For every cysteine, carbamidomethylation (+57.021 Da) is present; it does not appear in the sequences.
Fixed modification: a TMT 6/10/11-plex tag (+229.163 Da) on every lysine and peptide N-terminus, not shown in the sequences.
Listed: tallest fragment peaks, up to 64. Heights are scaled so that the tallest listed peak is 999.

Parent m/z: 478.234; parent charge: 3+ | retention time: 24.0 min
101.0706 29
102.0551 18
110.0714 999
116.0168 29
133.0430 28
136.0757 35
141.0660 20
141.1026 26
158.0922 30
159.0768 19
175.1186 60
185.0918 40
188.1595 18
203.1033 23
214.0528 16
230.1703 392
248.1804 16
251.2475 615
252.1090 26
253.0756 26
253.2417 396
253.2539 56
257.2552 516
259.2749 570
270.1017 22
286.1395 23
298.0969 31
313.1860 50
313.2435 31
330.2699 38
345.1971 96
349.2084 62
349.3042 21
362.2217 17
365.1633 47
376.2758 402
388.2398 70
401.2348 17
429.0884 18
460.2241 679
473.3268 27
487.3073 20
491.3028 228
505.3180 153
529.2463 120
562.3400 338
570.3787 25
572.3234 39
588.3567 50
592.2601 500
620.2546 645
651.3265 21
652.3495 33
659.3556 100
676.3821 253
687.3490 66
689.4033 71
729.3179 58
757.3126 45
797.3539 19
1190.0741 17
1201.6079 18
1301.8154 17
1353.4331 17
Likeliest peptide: DDCHNADK
Confidence: almost certain
Formula: C52[13C]8H95N15[15N]2O21S | Theoretical neutral mass: 1431.6818 Da | Bond coverage: 7 of 7 | Protein match: Uncharacterized protein (MGAL_10B061575, A0A8B6EA84) | Protein's organism: Mytilus galloprovincialis | Measured neutral mass: 1431.680 Da
Ion assignments: 376.2758 is y1 +K | 491.3028 is y2 +D | 562.3400 is y3 +A | 676.3821 is y4 +N | 345.1971 is b1 +D | 460.2241 is b2 +D | 620.2546 is b3 +C | 757.3126 is b4 +H | 659.3556 is y4-NH3 | 592.2601 is a3 | 729.3179 is a4 | 252.1090 is int(HN) | 270.1017 is int(CH-CO) | 298.0969 is int(CH) | 110.0714 is imm(H) | 133.0430 is imm(C(cam)) | 230.1703 is whole tag

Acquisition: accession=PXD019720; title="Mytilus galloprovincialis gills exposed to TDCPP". Taxonomy: Mytilus galloprovincialis. Proteolytic enzyme: trypsin. Instrument of acquisition: LTQ Orbitrap Elite.